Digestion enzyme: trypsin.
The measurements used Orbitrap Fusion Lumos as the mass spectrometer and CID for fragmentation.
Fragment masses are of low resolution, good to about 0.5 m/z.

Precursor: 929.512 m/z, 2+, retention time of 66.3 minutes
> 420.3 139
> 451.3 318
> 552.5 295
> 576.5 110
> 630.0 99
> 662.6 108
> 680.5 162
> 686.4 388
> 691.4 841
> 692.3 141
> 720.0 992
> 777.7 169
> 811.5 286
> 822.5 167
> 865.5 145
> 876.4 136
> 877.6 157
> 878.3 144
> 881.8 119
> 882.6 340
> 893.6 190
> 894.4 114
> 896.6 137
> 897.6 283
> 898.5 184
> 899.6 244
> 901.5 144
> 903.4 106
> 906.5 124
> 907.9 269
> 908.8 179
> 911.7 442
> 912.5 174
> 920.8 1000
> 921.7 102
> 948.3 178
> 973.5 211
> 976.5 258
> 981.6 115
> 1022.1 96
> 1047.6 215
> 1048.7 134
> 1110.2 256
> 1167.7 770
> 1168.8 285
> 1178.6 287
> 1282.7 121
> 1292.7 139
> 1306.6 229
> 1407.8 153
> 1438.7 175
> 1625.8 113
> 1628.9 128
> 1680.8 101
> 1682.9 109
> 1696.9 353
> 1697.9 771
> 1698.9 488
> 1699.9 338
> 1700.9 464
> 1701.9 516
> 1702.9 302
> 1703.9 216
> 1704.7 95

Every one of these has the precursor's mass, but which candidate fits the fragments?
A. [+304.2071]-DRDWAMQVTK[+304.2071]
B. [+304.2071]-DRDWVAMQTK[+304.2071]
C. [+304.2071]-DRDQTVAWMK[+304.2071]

It's B: [+304.2071]-DRDWVAMQTK[+304.2071].

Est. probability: 99%
Fragment annotation: 451.3 -> y1, 552.5 -> y2, 680.5 -> y3, 811.5 -> y4, 882.6 -> y5, 981.6 -> y6, 1167.7 -> y7, 1282.7 -> y8, 1438.7 -> y9, 720.0 -> y9^2, 420.3 -> b1, 576.5 -> b2, 691.4 -> b3, 976.5 -> b5, 1047.6 -> b6, 1178.6 -> b7, 1306.6 -> b8, 1407.8 -> b9, 865.5 -> y5-17, 920.8 -> prec-18^2, 692.3 -> b3 M+1, 1048.7 -> b6 M+1, 1168.8 -> y7 M+1